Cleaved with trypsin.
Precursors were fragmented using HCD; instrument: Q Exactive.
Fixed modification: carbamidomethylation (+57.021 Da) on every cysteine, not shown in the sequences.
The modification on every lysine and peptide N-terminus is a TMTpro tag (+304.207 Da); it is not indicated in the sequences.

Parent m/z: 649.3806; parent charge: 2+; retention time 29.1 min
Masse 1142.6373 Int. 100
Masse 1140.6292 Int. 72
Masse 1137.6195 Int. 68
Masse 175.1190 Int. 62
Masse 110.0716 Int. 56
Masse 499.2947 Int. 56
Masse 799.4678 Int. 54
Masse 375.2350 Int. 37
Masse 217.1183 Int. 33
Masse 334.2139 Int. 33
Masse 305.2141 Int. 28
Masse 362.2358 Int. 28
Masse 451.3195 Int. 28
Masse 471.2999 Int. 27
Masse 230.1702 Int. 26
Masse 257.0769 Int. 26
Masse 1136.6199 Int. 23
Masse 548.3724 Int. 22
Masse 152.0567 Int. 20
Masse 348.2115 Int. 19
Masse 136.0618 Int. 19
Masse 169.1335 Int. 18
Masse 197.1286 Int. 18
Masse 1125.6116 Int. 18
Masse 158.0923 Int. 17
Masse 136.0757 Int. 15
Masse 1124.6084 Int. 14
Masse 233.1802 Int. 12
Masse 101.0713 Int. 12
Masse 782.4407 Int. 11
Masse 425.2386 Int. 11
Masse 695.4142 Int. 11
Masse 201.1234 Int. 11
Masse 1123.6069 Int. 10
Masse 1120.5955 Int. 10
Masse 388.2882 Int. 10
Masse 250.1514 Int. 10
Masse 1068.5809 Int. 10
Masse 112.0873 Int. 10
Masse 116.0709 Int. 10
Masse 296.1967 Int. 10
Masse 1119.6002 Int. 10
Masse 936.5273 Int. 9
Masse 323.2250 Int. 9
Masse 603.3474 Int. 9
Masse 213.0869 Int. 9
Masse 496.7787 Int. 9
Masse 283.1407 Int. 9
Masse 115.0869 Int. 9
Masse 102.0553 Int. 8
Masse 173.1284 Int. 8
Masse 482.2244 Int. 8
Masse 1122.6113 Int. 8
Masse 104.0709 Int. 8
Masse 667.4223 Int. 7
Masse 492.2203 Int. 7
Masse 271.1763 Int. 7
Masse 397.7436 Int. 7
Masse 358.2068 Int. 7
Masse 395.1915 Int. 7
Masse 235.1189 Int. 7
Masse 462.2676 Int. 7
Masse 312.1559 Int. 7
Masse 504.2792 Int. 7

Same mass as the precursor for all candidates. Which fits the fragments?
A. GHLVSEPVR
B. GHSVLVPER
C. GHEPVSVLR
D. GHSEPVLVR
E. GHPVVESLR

Option E. The matched b and y ions number 5 for A, 5 for B, 5 for C, 5 for D and 12 for E.

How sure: 0.99
Explained peaks: 102.0553 = imm E, 110.0716 = imm H, 112.0873 = imm R-NH3, 158.0923 = y1-NH3, 175.1190 = y1, 271.1763 = y2-NH3, 296.1967 = internal PVV, 305.2141 = tag ion, 348.2115 = b4(2+), 358.2068 = y3-NH3, 362.2358 = b1, 375.2350 = y3, 397.7436 = b5(2+), 425.2386 = internal PVVE, 462.2676 = b6(2+), 471.2999 = a2, 496.7787 = b7-H2O(2+), 499.2947 = b2, 504.2792 = y4, 603.3474 = y5, 667.4223 = a4, 695.4142 = b4, 782.4407 = y7-NH3, 799.4678 = y7, 936.5273 = y8